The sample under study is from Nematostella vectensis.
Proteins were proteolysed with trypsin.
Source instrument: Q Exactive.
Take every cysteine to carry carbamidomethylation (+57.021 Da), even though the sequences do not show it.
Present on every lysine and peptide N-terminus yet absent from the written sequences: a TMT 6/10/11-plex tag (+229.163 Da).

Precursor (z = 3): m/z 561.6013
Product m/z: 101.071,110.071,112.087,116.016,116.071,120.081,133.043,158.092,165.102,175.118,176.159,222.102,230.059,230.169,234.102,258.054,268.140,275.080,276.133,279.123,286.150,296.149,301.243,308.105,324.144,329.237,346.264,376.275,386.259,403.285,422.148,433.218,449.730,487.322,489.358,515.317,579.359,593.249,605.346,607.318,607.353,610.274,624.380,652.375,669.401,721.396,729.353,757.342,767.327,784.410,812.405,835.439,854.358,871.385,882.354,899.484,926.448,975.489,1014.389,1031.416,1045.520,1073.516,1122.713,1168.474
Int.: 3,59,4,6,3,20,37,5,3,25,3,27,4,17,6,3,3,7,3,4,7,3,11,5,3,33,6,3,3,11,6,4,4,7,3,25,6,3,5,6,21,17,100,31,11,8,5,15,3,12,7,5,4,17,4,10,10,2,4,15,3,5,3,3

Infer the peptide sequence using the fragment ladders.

The precursor at m/z 561.6013 with charge 3+ has a neutral mass of 1681.782 Da.

With water plus a proton (19.018) as the starting point, the y ladder from the C-terminus reads:
y1 175.118: +156.100 = R
y ion 610.274: +435.156 = a gap (residues unknown)
y ion 757.342: +147.068 = F
y ion 871.385: +114.043 = N
y ion 1031.416: +160.031 = C(+57.02)
y ion 1168.474: +137.058 = H
Last y -> MH+ (whole peptide): 514.32 = a gap that could be E + R, or V + W, after taking off the terminal +229.16

b ions in order from the N-terminus, measured from a proton (1.007):
b1 329.237: +328.230 = V with the terminal +229.16
b2 515.317: +186.080 = W
b3 652.375: +137.058 = H
b4 812.405: +160.030 = C(+57.02)
b5 926.448: +114.043 = N
b6 1073.516: +147.068 = F

Sequence with mass gaps: VWHCNF[gap 435.156]R.

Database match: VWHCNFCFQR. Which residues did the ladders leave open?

C[Carbamidomethyl]FQ accounts for the 435.156 gap (calc. 435.158).
Peptide mass: 1681.781 Da (calculated).

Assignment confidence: 99%
Identified fragments: 101.071 Imm-Q | 110.071 Imm-H | 112.087 Imm-R-NH3 | 120.081 Imm-F | 133.043 Imm-C(cam) | 158.092 y1-NH3 | 175.118 y1 | 230.169 intact tag | 275.080 internal CN | 276.133 internal FQ | 286.150 y2-NH3 | 296.149 internal WH-CO | 301.243 a1 | 308.105 internal FC | 324.144 internal WH | 329.237 b1 | 422.148 internal CNF | 433.218 y3-NH3 | 487.322 a2 | 515.317 b2 | 593.249 y4-NH3 | 610.274 y4 | 624.380 a3 | 652.375 b3 | 757.342 y5 | 784.410 a4 | 812.405 b4 | 854.358 y6-NH3 | 871.385 y6 | 926.448 b5 | 1014.389 y7-NH3 | 1031.416 y7 | 1045.520 a6 | 1073.516 b6 | 1168.474 y8